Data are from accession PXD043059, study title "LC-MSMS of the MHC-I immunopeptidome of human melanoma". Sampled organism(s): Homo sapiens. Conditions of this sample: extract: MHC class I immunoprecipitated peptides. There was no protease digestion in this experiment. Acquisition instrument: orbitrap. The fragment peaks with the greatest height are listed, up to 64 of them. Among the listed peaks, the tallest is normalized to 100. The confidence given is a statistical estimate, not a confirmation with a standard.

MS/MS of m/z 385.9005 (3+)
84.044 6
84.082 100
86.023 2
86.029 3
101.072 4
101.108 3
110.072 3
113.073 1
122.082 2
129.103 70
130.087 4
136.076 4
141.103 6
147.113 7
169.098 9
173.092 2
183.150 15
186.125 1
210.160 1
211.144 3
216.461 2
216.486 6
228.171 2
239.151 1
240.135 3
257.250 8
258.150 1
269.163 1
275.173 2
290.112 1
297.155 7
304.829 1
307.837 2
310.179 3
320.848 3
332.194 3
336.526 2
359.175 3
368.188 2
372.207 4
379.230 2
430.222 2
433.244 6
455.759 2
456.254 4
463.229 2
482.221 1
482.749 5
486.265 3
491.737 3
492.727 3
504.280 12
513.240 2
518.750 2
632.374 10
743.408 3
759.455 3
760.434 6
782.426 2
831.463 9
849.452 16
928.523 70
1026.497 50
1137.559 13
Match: KVPAQKATGQK
Confidence: firm
Not ruled out: none found
Calculated monoisotopic mass: 1154.6772 Da
Precursor mass error: +2.2 ppm
Explained intensity: 64%
Bond coverage: 9 of 10
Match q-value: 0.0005
Source protein: Large ribosomal subunit protein eL14 (RPL14, P50914)
Measured neutral mass: 1154.680 Da
Marked peaks:
84.044 6 immonium Q-NH3
84.082 100 immonium K-NH3
86.023 2 none
86.029 3 none
101.072 4 immonium Q
101.108 3 a1+
110.072 3 none
113.073 1 none
122.082 2 none
129.103 70 y1-H2O+
130.087 4 y1-NH3+
136.076 4 none
141.103 6 none
147.113 7 y1+
169.098 9 none
173.092 2 none
183.150 15 none
186.125 1 none
210.160 1 b2-H2O+
211.144 3 b2-NH3+
216.461 2 none
216.486 6 none
228.171 2 b2+
239.151 1 none
240.135 3 none
257.250 8 none
258.150 1 none
269.163 1 none
275.173 2 y2+
290.112 1 none
297.155 7 int(PAQ)
304.829 1 none
307.837 2 none
310.179 3 y9+++
320.848 3 none
332.194 3 y3+
336.526 2 none
359.175 3 none
368.188 2 none
372.207 4 y7-NH3++
379.230 2 none
430.222 2 none
433.244 6 y4+
455.759 2 y9-H2O++
456.254 4 y9-NH3++
463.229 2 none
482.221 1 none
482.749 5 none
486.265 3 y5-H2O+
491.737 3 none
492.727 3 none
504.280 12 y5+
513.240 2 none
518.750 2 none
632.374 10 y6+
743.408 3 y7-NH3+
759.455 3 none
760.434 6 y7+
782.426 2 none
831.463 9 y8+
849.452 16 none
928.523 70 y9+
1026.497 50 none
1137.559 13 none